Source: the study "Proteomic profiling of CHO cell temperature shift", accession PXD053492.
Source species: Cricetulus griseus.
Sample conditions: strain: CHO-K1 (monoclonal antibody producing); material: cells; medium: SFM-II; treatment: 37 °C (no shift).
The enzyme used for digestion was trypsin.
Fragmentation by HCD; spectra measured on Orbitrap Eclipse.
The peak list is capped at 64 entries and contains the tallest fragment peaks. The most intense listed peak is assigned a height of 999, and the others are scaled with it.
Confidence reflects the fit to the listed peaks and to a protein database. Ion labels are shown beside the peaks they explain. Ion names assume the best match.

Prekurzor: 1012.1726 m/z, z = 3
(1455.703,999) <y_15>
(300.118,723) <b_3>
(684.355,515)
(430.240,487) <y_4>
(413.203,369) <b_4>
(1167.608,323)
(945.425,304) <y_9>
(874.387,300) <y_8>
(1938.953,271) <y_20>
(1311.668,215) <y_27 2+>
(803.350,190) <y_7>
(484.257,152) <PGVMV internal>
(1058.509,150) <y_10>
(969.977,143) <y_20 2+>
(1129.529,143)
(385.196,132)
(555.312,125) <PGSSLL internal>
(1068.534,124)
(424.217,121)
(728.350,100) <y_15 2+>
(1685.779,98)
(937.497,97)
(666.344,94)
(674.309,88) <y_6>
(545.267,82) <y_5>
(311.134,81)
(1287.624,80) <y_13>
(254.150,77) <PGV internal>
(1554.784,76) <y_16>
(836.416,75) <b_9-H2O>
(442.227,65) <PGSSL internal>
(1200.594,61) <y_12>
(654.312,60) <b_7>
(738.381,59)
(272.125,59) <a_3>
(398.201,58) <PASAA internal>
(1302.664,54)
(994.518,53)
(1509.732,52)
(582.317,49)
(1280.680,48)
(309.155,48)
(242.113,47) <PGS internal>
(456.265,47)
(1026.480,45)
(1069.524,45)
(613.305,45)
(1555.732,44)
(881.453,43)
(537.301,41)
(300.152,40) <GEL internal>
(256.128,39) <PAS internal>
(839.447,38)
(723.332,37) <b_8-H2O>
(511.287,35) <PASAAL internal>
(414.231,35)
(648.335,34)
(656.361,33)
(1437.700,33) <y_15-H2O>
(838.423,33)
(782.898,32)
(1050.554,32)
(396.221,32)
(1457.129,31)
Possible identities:
* [Acetyl]-AGELPGSSLLEPGVMVPASAALAAEEDPASR 0.99
PTMs: acetylation on the N-terminus; Elemental formula: C130H212N34O47S; Precursor mass error: -0.2 ppm; Intensity explained: 67%; Bonds covered: 15 of 30; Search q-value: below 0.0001; Taxon: Cricetulus griseus; Neutral mass: 3033.496 Da